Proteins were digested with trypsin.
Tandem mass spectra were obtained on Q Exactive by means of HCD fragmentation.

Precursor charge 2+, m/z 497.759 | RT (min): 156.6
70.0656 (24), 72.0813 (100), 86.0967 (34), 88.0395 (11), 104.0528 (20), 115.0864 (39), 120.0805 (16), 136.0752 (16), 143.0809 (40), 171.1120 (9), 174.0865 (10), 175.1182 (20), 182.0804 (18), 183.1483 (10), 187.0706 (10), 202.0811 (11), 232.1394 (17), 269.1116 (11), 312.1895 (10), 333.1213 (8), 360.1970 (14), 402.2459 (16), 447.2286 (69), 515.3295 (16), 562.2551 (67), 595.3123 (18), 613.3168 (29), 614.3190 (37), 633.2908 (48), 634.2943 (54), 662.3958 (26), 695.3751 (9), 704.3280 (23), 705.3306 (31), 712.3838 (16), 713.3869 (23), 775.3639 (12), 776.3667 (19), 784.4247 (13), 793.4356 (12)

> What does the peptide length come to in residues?
It contains 9 residues.

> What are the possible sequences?
NSMFLGGLR - 0.99

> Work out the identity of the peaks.
- 86.0967: Imm-L/I
- 104.0528: Imm-M
- 120.0805: Imm-F
- 174.0865: a2
- 175.1182: y1
- 202.0811: b2
- 333.1213: b3
- 402.2459: y4
- 515.3295: y5
- 662.3958: y6
- 793.4356: y7
Probably co-isolated: TPLTEAVAAADSQGR (3+), giving y2 232.1394, b3 312.1895, y3 360.1970, y4 447.2286, y5 562.2551, b6 613.3168, y6 633.2908, y7 704.3280, b7 712.3838, y8 775.3639